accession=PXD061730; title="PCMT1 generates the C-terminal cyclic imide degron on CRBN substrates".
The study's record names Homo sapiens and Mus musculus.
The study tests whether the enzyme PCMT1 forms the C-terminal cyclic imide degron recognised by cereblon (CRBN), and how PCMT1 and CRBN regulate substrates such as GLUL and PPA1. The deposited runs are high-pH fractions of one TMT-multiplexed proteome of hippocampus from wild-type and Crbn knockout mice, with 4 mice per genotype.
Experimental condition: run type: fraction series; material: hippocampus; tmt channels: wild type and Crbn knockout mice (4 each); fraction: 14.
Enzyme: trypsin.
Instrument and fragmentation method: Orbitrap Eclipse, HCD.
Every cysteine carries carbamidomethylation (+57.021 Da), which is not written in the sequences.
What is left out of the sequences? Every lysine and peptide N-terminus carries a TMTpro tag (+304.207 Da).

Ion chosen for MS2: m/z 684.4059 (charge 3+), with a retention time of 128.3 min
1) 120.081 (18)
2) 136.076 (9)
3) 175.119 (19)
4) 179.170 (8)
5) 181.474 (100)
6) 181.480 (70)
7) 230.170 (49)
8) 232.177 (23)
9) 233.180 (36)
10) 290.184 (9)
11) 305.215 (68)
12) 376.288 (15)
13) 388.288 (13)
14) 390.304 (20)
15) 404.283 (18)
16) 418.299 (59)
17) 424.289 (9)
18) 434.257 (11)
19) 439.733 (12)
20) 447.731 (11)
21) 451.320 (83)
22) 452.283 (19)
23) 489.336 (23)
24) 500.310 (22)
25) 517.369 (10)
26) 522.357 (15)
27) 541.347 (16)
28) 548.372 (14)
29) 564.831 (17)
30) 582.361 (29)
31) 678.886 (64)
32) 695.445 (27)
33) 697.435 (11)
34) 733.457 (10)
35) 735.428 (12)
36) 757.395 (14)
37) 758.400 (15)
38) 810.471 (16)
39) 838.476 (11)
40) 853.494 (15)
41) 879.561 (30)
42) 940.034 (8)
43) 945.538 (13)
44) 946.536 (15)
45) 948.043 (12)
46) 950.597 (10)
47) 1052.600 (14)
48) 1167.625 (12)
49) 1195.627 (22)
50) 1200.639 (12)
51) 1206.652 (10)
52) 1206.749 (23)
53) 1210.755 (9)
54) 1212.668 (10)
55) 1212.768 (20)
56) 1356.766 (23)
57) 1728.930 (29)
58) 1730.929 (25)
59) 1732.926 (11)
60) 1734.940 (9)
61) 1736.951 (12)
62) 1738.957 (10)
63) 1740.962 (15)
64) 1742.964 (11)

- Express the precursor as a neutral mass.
  That works out to 2050.196 Da: (m/z − 1.00728) × 3.

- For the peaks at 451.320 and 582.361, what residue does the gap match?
  Measured gap 131.041 versus residue mass 131.040: a match to methionine (M).

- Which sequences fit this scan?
  FKDELDIMK (firm)

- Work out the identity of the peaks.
  451.32  y1
305.22  cleaved tag
678.89  b6++
582.36  y2
695.45  y3
1356.77  b6
500.31  b3++
452.28  b1
120.08  imm(F)
564.83  b4++
810.47  y4
1052.60  y6
735.43  b7++
1167.63  y7
424.29  a1

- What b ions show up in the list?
  b1, b3, b4, b6 and b7.